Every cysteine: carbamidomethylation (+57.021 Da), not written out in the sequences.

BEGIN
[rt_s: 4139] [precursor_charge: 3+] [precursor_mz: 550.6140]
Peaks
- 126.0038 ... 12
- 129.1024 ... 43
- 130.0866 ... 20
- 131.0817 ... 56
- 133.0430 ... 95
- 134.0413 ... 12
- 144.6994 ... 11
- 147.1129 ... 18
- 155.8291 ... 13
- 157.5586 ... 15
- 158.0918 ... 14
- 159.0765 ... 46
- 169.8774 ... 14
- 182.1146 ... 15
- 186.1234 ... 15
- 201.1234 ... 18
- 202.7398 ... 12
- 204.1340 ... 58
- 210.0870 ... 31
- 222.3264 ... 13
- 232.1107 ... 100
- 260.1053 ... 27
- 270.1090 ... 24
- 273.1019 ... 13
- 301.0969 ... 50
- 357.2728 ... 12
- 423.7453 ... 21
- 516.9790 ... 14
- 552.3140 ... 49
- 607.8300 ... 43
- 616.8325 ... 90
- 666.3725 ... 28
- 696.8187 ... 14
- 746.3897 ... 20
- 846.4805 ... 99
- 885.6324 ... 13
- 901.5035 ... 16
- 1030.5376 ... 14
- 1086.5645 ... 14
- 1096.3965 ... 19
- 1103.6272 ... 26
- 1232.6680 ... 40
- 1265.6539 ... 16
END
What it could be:
1. GTCVEGTVPRLFEGK [confident, 99%]
Calculated mass: 1648.8243 Da
Share of listed intensity explained: 74%
Cleavages seen: 7 of 14
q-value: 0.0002
Protein: Ubiquitin carboxyl-terminal hydrolase 7 (LOC113492018, A0A7E5V9X9)
Measured neutral mass: 1648.820 Da
Interpreted peaks: y1 = 147.11, y2 = 204.13, y7 = 846.48, y7^2 = 423.75, y10 = 1103.63, y10^2 = 552.31, y11 = 1232.67, y11^2 = 616.83, y12^2 = 666.37, y13^2 = 746.39, b2 = 159.08, y1-H2O = 129.10, y1-NH3 = 130.09, y2-H2O = 186.12, y4-NH3^2 = 232.11, y11-H2O^2 = 607.83, b3-H2O = 301.10, a2 = 131.08, int TV = 201.12, int CV = 260.11, C(cam) immonium = 133.04

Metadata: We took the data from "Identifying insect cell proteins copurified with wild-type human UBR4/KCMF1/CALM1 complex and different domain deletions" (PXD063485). Sample species: Trichoplusia ni. Complexes overexpressed in High Five cells, purified by HisTrap and size-exclusion chromatography; in-solution urea denaturation, DTT/IAA, digestion with trypsin, LysC or AspN (semi-specific N-terminal search); Orbitrap Exploris 480. Recorded for this sample: strain: High Five cells; material: purified recombinant human UBR4/KCMF1/CALM1 complex with copurified insect proteins; extract: HisTrap affinity and size-exclusion purification. The protease used was trypsin. Instrument: Orbitrap Exploris 480; fragmentation: HCD.